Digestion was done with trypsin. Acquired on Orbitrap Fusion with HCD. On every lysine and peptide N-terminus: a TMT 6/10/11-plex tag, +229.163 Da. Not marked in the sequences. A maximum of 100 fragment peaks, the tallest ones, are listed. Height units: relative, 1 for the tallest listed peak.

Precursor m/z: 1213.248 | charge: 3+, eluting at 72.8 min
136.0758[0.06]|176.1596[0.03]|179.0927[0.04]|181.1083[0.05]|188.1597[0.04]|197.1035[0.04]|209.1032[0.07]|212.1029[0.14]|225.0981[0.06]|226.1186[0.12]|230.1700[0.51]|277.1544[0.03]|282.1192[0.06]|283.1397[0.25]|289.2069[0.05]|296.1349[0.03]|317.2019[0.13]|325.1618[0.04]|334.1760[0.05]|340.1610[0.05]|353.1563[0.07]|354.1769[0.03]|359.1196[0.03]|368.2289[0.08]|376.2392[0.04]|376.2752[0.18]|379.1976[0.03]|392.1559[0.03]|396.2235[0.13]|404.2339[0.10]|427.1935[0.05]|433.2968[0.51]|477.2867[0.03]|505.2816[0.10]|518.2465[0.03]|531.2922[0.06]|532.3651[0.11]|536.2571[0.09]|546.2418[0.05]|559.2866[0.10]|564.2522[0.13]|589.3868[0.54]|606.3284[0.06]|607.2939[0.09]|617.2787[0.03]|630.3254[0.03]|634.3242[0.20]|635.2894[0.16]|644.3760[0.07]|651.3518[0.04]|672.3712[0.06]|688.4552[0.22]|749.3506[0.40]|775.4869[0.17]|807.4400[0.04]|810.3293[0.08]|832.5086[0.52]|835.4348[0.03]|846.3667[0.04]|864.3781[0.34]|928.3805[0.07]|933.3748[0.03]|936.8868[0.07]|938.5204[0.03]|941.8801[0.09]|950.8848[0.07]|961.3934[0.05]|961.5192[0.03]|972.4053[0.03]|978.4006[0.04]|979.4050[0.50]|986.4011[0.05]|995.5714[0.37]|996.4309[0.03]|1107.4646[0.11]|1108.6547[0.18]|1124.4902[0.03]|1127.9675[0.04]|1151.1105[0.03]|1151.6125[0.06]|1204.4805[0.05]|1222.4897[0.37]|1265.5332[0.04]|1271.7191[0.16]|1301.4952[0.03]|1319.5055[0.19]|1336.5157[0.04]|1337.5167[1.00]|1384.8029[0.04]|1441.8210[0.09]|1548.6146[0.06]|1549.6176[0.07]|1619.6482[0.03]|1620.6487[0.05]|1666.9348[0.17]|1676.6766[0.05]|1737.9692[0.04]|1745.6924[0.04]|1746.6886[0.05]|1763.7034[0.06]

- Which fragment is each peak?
    136.08 imm Y
  181.11 HA-CO internal
  197.10 SH-CO internal
  209.10 HA internal
  212.10 PN internal
  225.10 SH internal
  226.12 PQ internal
  230.17 intact tag
  277.15 LY internal
  282.12 GSH internal
  283.14 PNA internal
  289.21 a1
  296.13 SHA internal
  317.20 b1
  334.18 GLY internal
  340.16 PNAG internal
  353.16 AGSH internal
  354.18 APQG internal
  359.12 DDQ internal
  376.24 a2
  376.28 y1
  396.22 PQGL internal
  404.23 b2
  427.19 PNAGS internal
  433.30 y2
  477.29 a3
  505.28 b3
  532.37 y3
  559.29 PQGLY internal
  564.25 PNAGSH internal
  589.39 y4
  606.33 a4
  634.32 b4
  672.37 PQGLYL internal
  688.46 y5
  749.35 b5
  775.49 y6
  832.51 y7
  846.37 b6-H2O
  864.38 b6
  941.88 b16-H2O++
  950.88 b16++
  961.39 b7-H2O
  979.41 b7
  986.40 b17++
  995.57 y8
  1107.46 b8
  1108.65 y9
  1151.11 y21++
  1151.61 y21++ M+1
  1204.48 b9-H2O
  1222.49 b9
  1265.53 b22++
  1271.72 y10
  1319.51 b10-H2O
  1337.52 b10
  1384.80 y11
  1441.82 y12
  1548.61 b12
  1549.62 b12 M+1
  1619.65 b13
  1666.93 y14
  1676.68 b14
  1737.97 y15
  1745.69 b15-H2O
  1746.69 b15-NH3
  1763.70 b15

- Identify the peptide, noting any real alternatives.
  SSTEDDDQDDPNAGSHAPQGLYLYGSVGVGK - secure

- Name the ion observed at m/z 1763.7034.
  That peak, m/z 1763.7034, is b15: the first 15 residues (SSTEDDDQDDPNAGS), charge 1+.

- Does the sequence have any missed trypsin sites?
  None.

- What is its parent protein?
  LD23856p (FBgn 33734, Q7K4T8), residues 90 to 120.